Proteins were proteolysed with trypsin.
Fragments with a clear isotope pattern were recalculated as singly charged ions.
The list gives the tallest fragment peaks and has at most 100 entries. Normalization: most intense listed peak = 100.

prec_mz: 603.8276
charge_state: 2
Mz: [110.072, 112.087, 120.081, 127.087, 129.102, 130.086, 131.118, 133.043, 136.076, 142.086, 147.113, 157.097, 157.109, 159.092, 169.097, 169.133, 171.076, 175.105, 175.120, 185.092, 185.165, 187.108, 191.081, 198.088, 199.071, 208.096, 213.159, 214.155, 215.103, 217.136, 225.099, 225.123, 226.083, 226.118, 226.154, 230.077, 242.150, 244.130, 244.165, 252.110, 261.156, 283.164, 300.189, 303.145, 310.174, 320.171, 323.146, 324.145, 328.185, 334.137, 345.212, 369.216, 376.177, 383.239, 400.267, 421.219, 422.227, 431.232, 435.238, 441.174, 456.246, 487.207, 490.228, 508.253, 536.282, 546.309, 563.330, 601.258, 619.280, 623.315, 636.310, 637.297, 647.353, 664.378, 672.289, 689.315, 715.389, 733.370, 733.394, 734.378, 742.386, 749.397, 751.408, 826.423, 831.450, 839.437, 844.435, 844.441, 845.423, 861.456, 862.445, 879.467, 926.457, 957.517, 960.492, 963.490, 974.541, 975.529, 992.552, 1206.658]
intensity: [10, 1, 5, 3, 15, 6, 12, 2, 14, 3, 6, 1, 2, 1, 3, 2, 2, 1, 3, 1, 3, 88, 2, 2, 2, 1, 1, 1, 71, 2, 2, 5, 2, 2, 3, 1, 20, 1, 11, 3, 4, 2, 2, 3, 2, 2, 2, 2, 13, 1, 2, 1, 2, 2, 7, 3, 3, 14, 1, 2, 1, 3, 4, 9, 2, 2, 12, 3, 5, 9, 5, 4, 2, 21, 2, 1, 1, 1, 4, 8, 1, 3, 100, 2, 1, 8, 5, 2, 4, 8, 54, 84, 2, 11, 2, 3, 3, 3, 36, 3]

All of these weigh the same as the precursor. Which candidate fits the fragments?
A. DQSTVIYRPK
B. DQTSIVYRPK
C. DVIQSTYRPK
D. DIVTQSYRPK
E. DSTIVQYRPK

C
Looking at matched b and y ions, we get 6 for A, 6 for B, 13 for C, 8 for D and 6 for E.

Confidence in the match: 0.99
Fragment ions: [(112.087, "imm. R-NH3"), (129.102, "y1-H2O"), (130.086, "y1-NH3"), (136.076, "imm. Y"), (147.113, "y1"), (185.165, "internal-VI-CO"), (187.108, "a2"), (213.159, "internal-VI"), (214.155, "internal-IQ-CO"), (215.103, "b2"), (226.154, "y2-H2O"), (242.150, "internal-IQ"), (244.165, "y2"), (300.189, "a3"), (310.174, "b3-H2O"), (320.171, "internal-YR"), (328.185, "b3"), (383.239, "y3-NH3"), (400.267, "y3"), (421.219, "internal-TYR"), (431.232, "y7-H2O^2+"), (456.246, "b4"), (508.253, "internal-STYR"), (546.309, "y9^2+"), (563.330, "y4"), (647.353, "y5-NH3"), (664.378, "y5"), (733.394, "y6-H2O"), (734.378, "y6-NH3"), (751.408, "y6"), (861.456, "y7-H2O"), (862.445, "y7-NH3"), (879.467, "y7"), (963.490, "b8"), (974.541, "y8-H2O"), (975.529, "y8-NH3"), (992.552, "y8")]